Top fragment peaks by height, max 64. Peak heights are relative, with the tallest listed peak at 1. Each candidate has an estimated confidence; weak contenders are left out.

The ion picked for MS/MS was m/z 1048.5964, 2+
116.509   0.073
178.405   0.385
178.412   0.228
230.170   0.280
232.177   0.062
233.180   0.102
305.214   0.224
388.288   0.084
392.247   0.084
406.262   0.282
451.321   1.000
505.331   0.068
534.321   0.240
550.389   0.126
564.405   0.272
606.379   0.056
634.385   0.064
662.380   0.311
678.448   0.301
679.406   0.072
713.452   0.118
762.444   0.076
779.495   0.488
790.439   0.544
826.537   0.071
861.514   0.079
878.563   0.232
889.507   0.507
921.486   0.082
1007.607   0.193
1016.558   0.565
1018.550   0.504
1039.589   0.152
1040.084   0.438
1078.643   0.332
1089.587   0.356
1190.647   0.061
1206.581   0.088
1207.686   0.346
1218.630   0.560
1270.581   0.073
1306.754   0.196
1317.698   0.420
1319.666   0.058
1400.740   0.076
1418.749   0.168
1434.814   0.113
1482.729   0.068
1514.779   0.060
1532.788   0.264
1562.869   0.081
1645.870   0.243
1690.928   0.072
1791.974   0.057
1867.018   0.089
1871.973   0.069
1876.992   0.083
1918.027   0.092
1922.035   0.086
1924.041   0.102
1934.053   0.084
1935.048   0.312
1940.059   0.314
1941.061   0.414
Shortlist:
#1 (tmtpro)-TQQQVEAEVTNIK(tmtpro): secure, 99%
Formula: C78[13C]14H156N20[15N]4O30
Monoisotopic mass: 2095.1770 Da
Share of listed intensity explained: 67%
Cleavages seen: 12 of 12
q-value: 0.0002
Protein match: COP9 signalosome complex subunit 7b (COPS7B, Q9H9Q2)
Residues: 205-217
Protein's organism: Homo sapiens
Neutral mass: 2095.178 Da
Peak identities: 305.214: cleaved tag; 406.262: b1; 451.321: y1; 534.321: b2; 564.405: y2; 634.385: a3; 662.380: b3; 678.448: y3; 762.444: a4; 779.495: y4; 790.439: b4; 861.514: a5; 878.563: y5; 889.507: b5; 1007.607: y6; 1018.550: b6; 1039.589: p-18^2+; 1040.084: p-17^2+; 1078.643: y7; 1089.587: b7; 1207.686: y8; 1218.630: b8; 1306.754: y9; 1317.698: b9; 1400.740: b10-18; 1418.749: b10; 1434.814: y10; 1514.779: b11-18; 1532.788: b11; 1562.869: y11; 1645.870: b12; 1690.928: y12
Probably co-isolated: (tmtpro)-SITGEEM(ox)SDIYVK(tmtpro), 2+, precursor 1048.56. Ions: 505.331: b2; 550.389: y2; 606.379: b3; 713.452: y3; 826.537: y4; 921.486: b6; 1270.581: b9

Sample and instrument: Sample source (organism): Homo sapiens. Sample details: strain: HCT116; material: cell lysate; extract: soluble fraction after 48-58 °C heat gradient; multiplexed treatments: water control, O-acetyl-ADP-ribose, ADP-ribose, nicotinamide, NAD, AMP (1 mM each). Cleavage enzyme: trypsin. The instrument in this experiment was Orbitrap Fusion Lumos; ions were fragmented by HCD.